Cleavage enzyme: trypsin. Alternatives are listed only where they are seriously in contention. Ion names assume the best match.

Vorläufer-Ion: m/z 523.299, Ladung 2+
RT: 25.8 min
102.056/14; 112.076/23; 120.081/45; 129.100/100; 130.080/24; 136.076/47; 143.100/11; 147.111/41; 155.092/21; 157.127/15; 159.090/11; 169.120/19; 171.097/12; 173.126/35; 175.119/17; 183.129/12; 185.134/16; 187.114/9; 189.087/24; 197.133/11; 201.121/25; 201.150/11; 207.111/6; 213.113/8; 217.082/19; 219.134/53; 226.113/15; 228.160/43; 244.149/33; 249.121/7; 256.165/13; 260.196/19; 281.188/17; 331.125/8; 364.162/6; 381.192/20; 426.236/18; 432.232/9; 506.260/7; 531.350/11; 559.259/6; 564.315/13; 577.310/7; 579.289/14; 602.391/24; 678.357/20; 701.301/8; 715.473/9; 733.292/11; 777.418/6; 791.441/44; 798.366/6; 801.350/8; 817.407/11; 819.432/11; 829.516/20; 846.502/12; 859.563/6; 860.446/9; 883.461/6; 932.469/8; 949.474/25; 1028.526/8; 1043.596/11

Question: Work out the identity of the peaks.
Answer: y1 +K = 147.111 | y2 +L = 260.196 | y5 +TGI = 531.350 | y6 +A = 602.391 | y7 +L = 715.473 | y8 +N = 829.516 | b2 +SE = 217.082 | b3 +N = 331.125 | a2 = 189.087 | Imm-E = 102.056

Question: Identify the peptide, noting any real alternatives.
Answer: {"SENLATGILK": "99%"}

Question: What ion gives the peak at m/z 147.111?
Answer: m/z 147.111 is identified as y1, representing the last residue (K), charge 1+.